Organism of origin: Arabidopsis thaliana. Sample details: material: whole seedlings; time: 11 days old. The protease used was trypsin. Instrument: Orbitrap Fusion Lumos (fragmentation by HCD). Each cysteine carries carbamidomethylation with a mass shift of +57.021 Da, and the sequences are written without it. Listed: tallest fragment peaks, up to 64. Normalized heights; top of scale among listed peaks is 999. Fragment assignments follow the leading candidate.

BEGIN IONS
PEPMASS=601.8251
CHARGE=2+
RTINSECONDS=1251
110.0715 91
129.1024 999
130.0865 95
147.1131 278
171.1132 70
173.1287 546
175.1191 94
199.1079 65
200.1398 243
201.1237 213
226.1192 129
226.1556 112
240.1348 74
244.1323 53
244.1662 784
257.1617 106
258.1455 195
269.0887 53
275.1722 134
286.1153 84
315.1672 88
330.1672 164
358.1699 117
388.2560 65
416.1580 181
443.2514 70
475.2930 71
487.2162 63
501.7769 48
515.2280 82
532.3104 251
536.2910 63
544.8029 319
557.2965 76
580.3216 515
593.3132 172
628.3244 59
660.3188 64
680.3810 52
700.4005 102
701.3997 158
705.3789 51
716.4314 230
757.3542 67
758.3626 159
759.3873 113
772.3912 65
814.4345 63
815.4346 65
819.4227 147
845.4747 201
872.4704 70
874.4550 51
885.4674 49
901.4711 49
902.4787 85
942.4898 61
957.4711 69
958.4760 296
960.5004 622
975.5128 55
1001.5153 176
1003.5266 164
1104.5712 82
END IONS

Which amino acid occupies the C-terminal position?
Lysine, i.e. K.

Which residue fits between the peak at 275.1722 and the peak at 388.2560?
A residue mass of 113.0841, that of leucine or isoleucine (L/I), matches the observed gap of 113.0838.

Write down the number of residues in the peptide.
11 residues in total.

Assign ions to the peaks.
y(1)-H2O 129.1024, y(1)-NH3 130.0865, y(1) 147.1131, b(2)-NH3 226.1192, y(2)-H2O 257.1617, y(2)-NH3 258.1455, y(2) 275.1722, b(3) 358.1699, y(3) 388.2560, y(4) 475.2930, b(4) 487.2162, y(5) 532.3104, y(10)-NH3 2+ 536.2910, y(10) 2+ 544.8029, prec-NH3 2+ 593.3132, y(7) 716.4314, y(8) 845.4747, y(9)-H2O 942.4898, y(9) 960.5004

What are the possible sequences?
1) [+43.0058]-AKDELAGSIQK - 85%

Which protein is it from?
Malate dehydrogenase 2, peroxisomal (PMDH2, Q9ZP05), residues 337 to 347 (shared; other genes: 1).

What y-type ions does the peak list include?
y1, y2, y3, y4, y5, y7, y8, y9 and y10.

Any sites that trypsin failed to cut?
The sequence shows 1: after K2.

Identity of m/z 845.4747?
Assignment for m/z 845.4747: y(8), i.e. the last 8 residues (ELAGSIQK), charge 1+.